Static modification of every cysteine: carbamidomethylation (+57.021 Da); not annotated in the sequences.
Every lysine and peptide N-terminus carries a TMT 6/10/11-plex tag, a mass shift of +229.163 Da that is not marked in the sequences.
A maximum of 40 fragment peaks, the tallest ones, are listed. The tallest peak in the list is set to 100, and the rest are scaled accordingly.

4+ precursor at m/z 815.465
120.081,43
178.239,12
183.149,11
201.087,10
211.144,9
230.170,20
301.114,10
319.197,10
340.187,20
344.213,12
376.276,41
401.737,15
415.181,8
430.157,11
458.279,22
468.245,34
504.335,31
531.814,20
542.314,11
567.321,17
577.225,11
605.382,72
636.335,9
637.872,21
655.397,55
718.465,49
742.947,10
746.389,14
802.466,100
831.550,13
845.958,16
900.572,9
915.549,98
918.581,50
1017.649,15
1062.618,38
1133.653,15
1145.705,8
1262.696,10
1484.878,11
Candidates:
- NPTLFIFAENDAVIPLEQVSLLTQK 99%
Chemical formula: C145[13C]8H246N32[15N]2O43 | Bonds covered: 17 of 24 | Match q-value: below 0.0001 | Protein: Carboxymethylenebutenolidase homolog (CMBL, A0ABI7ZC23) | Organism: Felis catus | Order not shown by the fragments: P2-T3, N10-I14, P15-E17
Labelled peaks:
m/z 120.08: imm F
m/z 183.15: int IP-CO
m/z 201.09: int AE
m/z 211.14: int IP
m/z 230.17: intact tag
m/z 301.11: int NDA
m/z 340.19: int PLE
m/z 344.21: b1
m/z 376.28: y1
m/z 430.16: int AEND
m/z 468.25: int PLEQ
m/z 504.34: y2
m/z 542.31: b3
m/z 605.38: y3
m/z 655.40: b4
m/z 718.47: y4
m/z 742.95: y11++
m/z 802.47: b5
m/z 831.55: y5
m/z 900.57: y6-H2O
m/z 915.55: b6
m/z 918.58: y6
m/z 1017.65: y7
m/z 1062.62: b7
m/z 1133.65: b8
m/z 1145.71: y8
m/z 1262.70: b9
m/z 1484.88: y11

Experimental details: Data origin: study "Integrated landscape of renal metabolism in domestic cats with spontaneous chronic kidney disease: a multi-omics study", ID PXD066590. Organism of origin: Felis catus. The study profiles metabolic reprogramming in the kidneys of domestic cats with spontaneous chronic kidney disease, comparing healthy controls, early-stage (IRIS 1/2) and late-stage (IRIS 3/4) CKD. Renal cortex and medulla proteomes were measured with TMT 6-plex multiplexing, with pooled reference channels in every set, alongside serum metabolomics and tissue RNA-seq. Recorded for this sample: material: kidney medulla. Proteolysis: trypsin. Run on Orbitrap Fusion Lumos.